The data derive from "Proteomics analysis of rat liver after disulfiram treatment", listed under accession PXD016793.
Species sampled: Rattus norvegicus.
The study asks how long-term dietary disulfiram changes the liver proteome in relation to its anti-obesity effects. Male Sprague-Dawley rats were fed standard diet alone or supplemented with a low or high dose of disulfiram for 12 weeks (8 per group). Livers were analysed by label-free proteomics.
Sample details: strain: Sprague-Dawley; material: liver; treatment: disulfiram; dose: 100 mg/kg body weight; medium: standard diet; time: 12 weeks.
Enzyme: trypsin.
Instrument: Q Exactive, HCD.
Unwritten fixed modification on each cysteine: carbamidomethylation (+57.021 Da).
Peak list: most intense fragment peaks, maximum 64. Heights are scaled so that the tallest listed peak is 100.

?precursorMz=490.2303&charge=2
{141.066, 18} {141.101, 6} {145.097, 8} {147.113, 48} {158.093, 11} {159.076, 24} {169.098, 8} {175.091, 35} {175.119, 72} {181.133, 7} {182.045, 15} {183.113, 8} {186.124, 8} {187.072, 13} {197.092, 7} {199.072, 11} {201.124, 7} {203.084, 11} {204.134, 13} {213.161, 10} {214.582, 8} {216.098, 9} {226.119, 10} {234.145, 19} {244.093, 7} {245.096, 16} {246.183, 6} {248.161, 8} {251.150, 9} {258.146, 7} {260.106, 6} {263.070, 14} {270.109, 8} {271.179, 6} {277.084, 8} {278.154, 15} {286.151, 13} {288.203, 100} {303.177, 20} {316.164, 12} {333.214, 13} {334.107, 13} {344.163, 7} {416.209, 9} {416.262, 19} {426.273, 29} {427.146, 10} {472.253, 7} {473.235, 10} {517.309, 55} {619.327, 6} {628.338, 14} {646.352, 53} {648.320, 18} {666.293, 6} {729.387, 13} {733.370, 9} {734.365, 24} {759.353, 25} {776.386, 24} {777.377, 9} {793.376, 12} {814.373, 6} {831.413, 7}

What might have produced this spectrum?
1) ADM(ox)ETLQR (prob. 99%)

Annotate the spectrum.
* 175.119 = y1
* 517.309 = y4
* 646.352 = y5
* 159.076 = a2
* 303.177 = y2
* 416.262 = y3
* 628.338 = y5-H2O
* 187.072 = b2
* 729.387 = y6-CH4SO
* 286.151 = y2-NH3
* 334.107 = b3
* 158.093 = y1-NH3
* 270.109 = b3-CH4SO

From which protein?
Threonine--tRNA ligase 1, cytoplasmic (Tars1, Q5XHY5), residues 261 to 268.